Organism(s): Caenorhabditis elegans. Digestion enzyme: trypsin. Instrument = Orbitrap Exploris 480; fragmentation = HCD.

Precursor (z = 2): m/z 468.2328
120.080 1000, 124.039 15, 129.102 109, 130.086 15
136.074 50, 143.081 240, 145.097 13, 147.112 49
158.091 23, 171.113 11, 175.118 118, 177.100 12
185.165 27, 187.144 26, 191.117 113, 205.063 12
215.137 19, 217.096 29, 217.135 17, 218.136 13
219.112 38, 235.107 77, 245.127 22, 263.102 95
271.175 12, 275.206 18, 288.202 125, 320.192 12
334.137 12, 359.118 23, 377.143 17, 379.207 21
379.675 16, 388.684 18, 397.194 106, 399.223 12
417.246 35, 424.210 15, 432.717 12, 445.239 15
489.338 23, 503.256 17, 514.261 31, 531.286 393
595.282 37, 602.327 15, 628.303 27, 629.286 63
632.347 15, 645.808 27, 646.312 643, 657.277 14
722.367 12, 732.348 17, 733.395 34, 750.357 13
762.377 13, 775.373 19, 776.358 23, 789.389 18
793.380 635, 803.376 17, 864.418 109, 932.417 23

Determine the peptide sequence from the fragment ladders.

The precursor at m/z 468.2328, charge 2+, has a neutral mass of 934.451 Da.

Take water plus a proton (19.018) as the start and read the y series from the C-terminus:
y1 175.118: +156.100 = R
y2 288.202: +113.084 = L/I
y3 417.246: +129.044 = E
y4 531.286: +114.040 = N
y5 646.312: +115.026 = D
y6 793.380: +147.068 = F
y7 864.418: +71.038 = A
The last y ion falls 71.04 short of MH+, which corresponds to A

The assignment is AAFDNELR, and calculation gives its mass as 934.451 Da. These steps cannot tell L from I.

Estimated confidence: 0.99
Annotation: imm. F = 120.080 | b2 = 143.081 | y1-NH3 = 158.091 | y1 = 175.118 | internal-AF-CO = 191.117 | internal-AF = 219.112 | internal-FD-CO = 235.107 | internal-FD = 263.102 | y2-NH3 = 271.175 | y2 = 288.202 | internal-AFD = 334.137 | internal-DNE = 359.118 | internal-FDN = 377.143 | y6-NH3 2+ = 388.684 | y6 2+ = 397.194 | y3 = 417.246 | y7 2+ = 432.717 | y4-NH3 = 514.261 | y4 = 531.286 | y5-H2O = 628.303 | y5-NH3 = 629.286 | y5 = 646.312 | y6-H2O = 775.373 | y6-NH3 = 776.358 | y6 = 793.380 | y7 = 864.418